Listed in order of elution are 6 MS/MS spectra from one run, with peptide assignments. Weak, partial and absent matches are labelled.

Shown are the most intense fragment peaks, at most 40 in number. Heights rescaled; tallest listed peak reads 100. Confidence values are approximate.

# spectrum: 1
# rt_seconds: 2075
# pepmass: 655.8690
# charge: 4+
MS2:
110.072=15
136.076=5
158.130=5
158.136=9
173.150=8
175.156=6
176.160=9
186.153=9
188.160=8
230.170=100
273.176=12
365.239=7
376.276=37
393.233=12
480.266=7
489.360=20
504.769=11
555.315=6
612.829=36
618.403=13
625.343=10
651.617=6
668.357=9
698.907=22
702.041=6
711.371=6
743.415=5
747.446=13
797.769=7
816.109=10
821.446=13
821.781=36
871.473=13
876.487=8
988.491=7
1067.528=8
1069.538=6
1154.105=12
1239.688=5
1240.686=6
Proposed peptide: (+229.16)-YSE(+14.02)K(+229.16)EDK(+229.16)YEEEIK(+229.16) [45%]; or (+229.16)-YSEK(+229.16)E(+14.02)DK(+229.16)YEEEIK(+229.16) [45%]
Too few site-determining ions to place the modification firmly.
Ions assigned (top candidate): 136.076: imm. Y, 230.170: cleaved tag, 365.239: a1, 376.276: y1, 393.233: b1, 480.266: b2, 489.360: y2, 555.315: b5^2, 612.829: b6^2, 618.403: y3, 625.343: b9^3, 651.617: precursor-NH3^4, 668.357: b10^3, 698.907: y7^2, 711.371: b11^3, 743.415: y12^3, 747.446: y4, 876.487: y5

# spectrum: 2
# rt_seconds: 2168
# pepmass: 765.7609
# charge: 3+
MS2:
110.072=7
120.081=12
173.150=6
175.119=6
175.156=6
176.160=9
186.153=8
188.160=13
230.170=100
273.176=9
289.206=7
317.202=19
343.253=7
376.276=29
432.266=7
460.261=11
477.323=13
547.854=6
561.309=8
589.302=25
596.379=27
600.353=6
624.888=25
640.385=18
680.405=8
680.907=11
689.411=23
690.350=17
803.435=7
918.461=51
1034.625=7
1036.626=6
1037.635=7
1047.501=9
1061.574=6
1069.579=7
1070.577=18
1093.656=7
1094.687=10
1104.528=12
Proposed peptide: (+229.16)-SE(+14.02)ETLDEGPPK(+229.16)YTK(+229.16) [85%]; or (+229.16)-SEE(+14.02)TLDEGPPK(+229.16)YTK(+229.16) [5%]
Too few site-determining ions to place the modification firmly.
Mass error: -0.2 ppm
Ions assigned (top candidate): 230.170: cleaved tag, 289.206: a1, 317.202: b1, 376.276: y1, 432.266: a2, 460.261: b2, 477.323: y2, 547.854: y5^2, 561.309: a3, 589.302: b3, 596.379: y6^2, 624.888: y7^2, 640.385: y3, 680.405: y8-H2O^2, 680.907: y8-H2O^2 13C, 689.411: y8^2, 690.350: b4, 803.435: b5, 918.461: b6, 1047.501: b7, 1104.528: b8

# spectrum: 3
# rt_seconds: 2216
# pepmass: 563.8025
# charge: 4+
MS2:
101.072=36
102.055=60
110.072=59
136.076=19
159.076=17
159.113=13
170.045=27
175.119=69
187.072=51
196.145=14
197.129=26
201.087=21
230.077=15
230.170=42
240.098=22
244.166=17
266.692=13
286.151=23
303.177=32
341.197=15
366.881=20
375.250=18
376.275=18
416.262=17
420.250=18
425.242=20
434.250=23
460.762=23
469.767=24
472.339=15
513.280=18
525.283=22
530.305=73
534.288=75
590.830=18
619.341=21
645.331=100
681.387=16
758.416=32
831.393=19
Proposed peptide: K(+229.16)HADSVAELGEQIDNLQR [50%]; or (+229.16)-KHADSVAELGEQIDNLQR [50%]
Too few site-determining ions to place the modification firmly.
Ions assigned (top candidate): 101.072: imm. Q, 102.055: imm. E, 110.072: imm. H, 159.076: internal AD-CO, 175.119: y1, 187.072: internal AD, 201.087: internal AE, 230.077: internal DN, 230.170: cleaved tag, 286.151: y2-NH3, 303.177: y2, 341.197: b4^2, 416.262: y3, 425.242: b6-H2O^2, 434.250: b6^2, 460.762: b7-H2O^2, 469.767: b7^2, 513.280: y4-NH3, 525.283: b8-H2O^2, 530.305: y4, 534.288: b8^2, 590.830: b9^2, 619.341: b10^2, 645.331: y5, 681.387: b4, 758.416: y6

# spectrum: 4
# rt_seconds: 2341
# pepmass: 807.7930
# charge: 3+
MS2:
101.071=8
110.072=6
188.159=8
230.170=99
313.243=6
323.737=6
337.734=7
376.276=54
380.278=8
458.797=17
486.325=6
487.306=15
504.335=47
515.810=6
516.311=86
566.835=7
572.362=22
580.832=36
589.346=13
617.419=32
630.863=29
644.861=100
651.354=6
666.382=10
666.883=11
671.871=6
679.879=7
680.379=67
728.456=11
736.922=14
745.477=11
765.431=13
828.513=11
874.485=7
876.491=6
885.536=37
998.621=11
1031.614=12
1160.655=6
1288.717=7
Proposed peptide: (+229.16)-SK(+229.16)IEDEQALGM(+15.99)QLQK(+229.16) [99%]
Mass error: +0.8 ppm
Ions assigned: 101.071: imm. Q, 230.170: cleaved tag, 337.734: b2^2, 376.276: y1, 458.797: b4^2, 486.325: y2-H2O, 487.306: y2-NH3, 504.335: y2, 516.311: b5^2, 580.832: b6^2, 617.419: y3, 644.861: b7^2, 671.871: b8-NH3^2, 680.379: b8^2, 728.456: y4-NH3, 736.922: b9^2, 745.477: y4, 765.431: b10^2, 828.513: y5-CH4SO, 885.536: y6-CH4SO, 998.621: y7-CH4SO, 1031.614: b5, 1160.655: b6, 1288.717: b7

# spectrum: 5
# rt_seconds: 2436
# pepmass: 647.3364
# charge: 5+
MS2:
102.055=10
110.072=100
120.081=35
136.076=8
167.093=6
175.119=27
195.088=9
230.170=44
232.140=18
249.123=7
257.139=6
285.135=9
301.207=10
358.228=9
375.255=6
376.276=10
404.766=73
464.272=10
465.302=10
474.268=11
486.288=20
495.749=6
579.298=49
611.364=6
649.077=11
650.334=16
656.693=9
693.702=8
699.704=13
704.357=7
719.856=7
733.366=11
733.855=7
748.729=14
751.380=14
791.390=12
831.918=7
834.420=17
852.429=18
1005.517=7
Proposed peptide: (+229.16)-AYDATTHFETTC(+57.02)D(-18.01)DIK(+229.16)DIYK(+229.16)R [25%]; or (+229.16)-AYDATTHFETTC(+57.02)DD(-18.01)IK(+229.16)DIYK(+229.16)R [25%]; or (+229.16)-AYDATTHFETTC(+57.02)DDIK(+229.16)D(-18.01)IYK(+229.16)R [25%]
Too few site-determining ions to place the modification firmly.
Ions assigned (top candidate): 102.055: imm. E, 110.072: imm. H, 120.081: imm. F, 136.076: imm. Y, 175.119: y1, 230.170: cleaved tag, 257.139: internal HF-CO, 285.135: internal HF, 301.207: b1, 404.766: y4^2, 464.272: b2, 465.302: y7^3, 579.298: b3, 650.334: b4, 656.693: y12^3, 699.704: y13^3, 733.366: b5-H2O, 748.729: y14^3, 751.380: b5, 834.420: b6-H2O, 852.429: b6

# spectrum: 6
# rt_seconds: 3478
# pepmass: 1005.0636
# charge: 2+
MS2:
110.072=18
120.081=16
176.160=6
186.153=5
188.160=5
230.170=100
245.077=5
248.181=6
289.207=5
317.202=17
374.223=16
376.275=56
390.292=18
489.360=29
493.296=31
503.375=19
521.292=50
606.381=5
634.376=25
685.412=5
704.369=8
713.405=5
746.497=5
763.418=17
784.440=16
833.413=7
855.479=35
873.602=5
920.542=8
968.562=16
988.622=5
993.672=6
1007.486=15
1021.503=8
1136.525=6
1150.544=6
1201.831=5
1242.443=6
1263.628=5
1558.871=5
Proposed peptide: (+229.16)-SGFIEE(+14.02)DELGSILK(+229.16) [65%]; or (+229.16)-SGFIEED(+14.02)ELGSILK(+229.16) [20%]
Too few site-determining ions to place the modification firmly.
Ions assigned (top candidate): 120.081: imm. F, 230.170: cleaved tag, 245.077: internal DE, 289.207: a1, 317.202: b1, 374.223: b2, 376.275: y1, 489.360: y2, 493.296: a3, 521.292: b3, 606.381: a4, 634.376: b4, 746.497: y5, 763.418: b5, 988.622: y7, 1021.503: b7, 1150.544: b8, 1263.628: b9

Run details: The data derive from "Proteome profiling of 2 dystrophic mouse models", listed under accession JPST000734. The sample derives from Mus musculus. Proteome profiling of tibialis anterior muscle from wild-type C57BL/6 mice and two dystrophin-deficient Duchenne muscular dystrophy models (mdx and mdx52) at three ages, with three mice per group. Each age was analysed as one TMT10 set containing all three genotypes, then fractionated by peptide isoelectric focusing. The sample: strain: C57BL/6 background; material: tibialis anterior muscle; health: mixed: healthy and Duchenne muscular dystrophy models; multiplexed genotypes: wild type, mdx, mdx52 (3 mice each); fraction: IEF fraction 66. Proteins were proteolysed with trypsin. Mass spectrometer: Q Exactive. Fragmentation method: HCD.